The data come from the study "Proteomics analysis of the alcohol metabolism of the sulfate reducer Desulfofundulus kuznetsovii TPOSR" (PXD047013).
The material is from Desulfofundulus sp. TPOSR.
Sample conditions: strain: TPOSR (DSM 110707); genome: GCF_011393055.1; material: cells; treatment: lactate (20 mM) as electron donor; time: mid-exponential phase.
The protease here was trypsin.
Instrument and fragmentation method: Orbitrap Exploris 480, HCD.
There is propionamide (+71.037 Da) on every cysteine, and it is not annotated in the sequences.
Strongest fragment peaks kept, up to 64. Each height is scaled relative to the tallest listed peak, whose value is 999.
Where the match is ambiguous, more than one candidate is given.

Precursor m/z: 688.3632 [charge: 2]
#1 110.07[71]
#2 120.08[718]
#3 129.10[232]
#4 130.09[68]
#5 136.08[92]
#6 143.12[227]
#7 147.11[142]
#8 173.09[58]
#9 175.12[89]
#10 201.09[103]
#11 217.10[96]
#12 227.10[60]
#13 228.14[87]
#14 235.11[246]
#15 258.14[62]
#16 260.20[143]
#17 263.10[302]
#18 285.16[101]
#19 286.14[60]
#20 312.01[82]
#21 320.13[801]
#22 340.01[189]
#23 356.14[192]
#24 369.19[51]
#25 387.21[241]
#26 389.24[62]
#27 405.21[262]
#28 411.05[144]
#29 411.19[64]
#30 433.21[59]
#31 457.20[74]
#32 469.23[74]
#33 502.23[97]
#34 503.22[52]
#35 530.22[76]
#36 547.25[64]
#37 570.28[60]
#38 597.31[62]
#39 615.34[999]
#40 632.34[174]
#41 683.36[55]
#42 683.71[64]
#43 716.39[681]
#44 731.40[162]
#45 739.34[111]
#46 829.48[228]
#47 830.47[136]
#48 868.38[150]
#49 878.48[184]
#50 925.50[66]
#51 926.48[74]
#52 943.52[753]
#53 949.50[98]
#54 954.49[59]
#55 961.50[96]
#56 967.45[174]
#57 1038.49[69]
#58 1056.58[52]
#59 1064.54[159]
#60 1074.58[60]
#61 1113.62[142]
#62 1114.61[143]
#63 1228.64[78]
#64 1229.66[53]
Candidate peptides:
1. FDGINLTPEELK (very high, 99%)
Calculated monoisotopic mass: 1374.7031 Da | Backbone bonds with an ion: 10 of 11 | Residues whose order the peaks leave open: P8-E9
Labelled peaks: Imm-F (120.08) | y(1)-H2O+ (129.10) | y(1)-NH3+ (130.09) | y(1)+ (147.11) | PE internal (227.10) | IN internal (228.14) | a(2)+ (235.11) | y(2)+ (260.20) | b(2)+ (263.10) | GIN internal (285.16) | DGI internal (286.14) | b(3)+ (320.13) | PEE internal (356.14) | y(3)+ (389.24) | a(4)+ (405.21) | b(4)+ (433.21) | PEEL internal (469.23) | b(5)-NH3+ (530.22) | b(5)+ (547.25) | y(5)+ (615.34) | y(6)+ (716.39) | y(7)+ (829.48) | y(8)-H2O+ (925.50) | y(8)-NH3+ (926.48) | y(8)+ (943.52) | y(9)+ (1056.58) | y(10)+ (1113.62) | y(11)+ (1228.64)
Likely co-fragmented peptide: EALDAFVEVTQR, charge 2, m/z 689.36; its peaks: y(1)+ (175.12) | b(2)+ (201.09) | y(5)+ (632.34) | y(6)+ (731.40) | y(7)+ (878.48) | y(9)+ (1064.54)